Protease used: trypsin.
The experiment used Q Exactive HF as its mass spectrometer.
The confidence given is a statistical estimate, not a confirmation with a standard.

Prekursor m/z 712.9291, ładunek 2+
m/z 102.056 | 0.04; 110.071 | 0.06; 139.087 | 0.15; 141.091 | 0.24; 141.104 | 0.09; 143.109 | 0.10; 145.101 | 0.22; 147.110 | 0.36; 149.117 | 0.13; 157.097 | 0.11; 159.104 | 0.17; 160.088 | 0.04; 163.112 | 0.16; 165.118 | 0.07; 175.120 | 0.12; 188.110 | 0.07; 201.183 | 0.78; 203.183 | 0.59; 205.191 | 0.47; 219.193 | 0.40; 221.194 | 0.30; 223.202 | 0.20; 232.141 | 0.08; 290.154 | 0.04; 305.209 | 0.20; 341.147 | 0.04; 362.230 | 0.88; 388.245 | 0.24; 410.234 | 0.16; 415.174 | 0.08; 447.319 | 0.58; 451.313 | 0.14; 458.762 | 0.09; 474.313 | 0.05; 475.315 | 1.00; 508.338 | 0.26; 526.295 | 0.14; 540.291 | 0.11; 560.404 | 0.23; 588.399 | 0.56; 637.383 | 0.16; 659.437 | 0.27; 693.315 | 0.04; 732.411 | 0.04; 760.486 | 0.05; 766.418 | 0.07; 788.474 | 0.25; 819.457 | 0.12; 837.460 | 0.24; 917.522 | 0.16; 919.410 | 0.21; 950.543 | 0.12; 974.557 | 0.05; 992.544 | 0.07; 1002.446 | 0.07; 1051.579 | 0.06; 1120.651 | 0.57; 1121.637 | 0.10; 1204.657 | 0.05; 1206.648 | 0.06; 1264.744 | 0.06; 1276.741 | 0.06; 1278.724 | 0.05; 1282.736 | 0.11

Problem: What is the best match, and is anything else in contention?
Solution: {"[iTRAQ8plex]-GLIAEEGK[iTRAQ8plex]": "confident, 99%"}

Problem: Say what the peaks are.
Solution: 475.315 = b2; 362.230 = b1; 447.319 = a2; 588.399 = b3; 659.437 = b4; 508.338 = y2; 788.474 = b5; 837.460 = y5; 560.404 = a3; 305.209 = tag ion; 410.234 = y5-H2O²⁺; 637.383 = y3; 917.522 = b6; 451.313 = y1; 819.457 = y5-H2O; 950.543 = y6; 766.418 = y4; 760.486 = a5; 974.557 = b7; 102.056 = immonium E

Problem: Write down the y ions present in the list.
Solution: y1, y2, y3, y4, y5 and y6.

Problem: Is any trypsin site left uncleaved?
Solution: No, none.

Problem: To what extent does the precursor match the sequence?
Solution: We calculate m/z 712.9321, so the error is -4.2 ppm.

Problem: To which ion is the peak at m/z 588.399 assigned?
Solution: mz=588.399; ion=b3; description=the first 3 residues (GLI), charge 1+